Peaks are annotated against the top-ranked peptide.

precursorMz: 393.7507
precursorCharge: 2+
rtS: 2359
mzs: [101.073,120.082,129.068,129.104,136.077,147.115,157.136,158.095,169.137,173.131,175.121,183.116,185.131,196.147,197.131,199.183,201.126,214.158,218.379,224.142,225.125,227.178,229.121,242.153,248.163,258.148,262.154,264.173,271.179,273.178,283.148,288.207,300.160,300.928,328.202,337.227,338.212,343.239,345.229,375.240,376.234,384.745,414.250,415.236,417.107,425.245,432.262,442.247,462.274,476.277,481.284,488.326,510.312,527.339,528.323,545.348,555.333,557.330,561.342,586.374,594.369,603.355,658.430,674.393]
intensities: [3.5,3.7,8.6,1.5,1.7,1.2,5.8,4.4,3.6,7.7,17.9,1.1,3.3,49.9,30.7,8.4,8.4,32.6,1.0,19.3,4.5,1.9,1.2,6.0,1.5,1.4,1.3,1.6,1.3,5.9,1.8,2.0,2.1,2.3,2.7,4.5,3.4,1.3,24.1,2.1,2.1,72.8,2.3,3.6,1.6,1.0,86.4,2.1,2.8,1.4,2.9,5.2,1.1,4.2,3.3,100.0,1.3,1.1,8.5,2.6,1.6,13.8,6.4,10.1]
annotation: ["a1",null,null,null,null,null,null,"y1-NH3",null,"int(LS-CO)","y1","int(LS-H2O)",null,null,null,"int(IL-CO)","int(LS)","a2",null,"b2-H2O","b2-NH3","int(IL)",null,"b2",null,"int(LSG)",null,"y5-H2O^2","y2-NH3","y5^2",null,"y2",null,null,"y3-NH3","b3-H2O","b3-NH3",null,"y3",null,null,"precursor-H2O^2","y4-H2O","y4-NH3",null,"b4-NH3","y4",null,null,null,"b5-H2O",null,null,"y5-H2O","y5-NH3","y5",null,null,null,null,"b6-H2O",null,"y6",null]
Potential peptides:
  QILSGIR, probability 0.99
Modifications: none; Elemental formula: C34H63N11O10; Calculated monoisotopic mass: 785.4759 Da; Mass error: +13.9 ppm; Share of listed intensity explained: 72%; Bond coverage: 6 of 6; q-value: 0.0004; Measured neutral mass: 785.487 Da
Probable second peptide in the scan: IADLISR, 2+, precursor 394.24. Ions: b2 185.131, y2 262.154, b3 300.160, y3 375.240, y4 488.326, y5 603.355, y6 674.393

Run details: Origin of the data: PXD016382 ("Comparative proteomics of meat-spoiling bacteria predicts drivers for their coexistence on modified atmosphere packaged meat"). Sample conditions: material: bacterial cells; medium: meat simulation medium; time: exponential growth phase. Cleavage enzyme: trypsin. The fragmentation method was HCD, and the measurements were made on Q Exactive HF-X.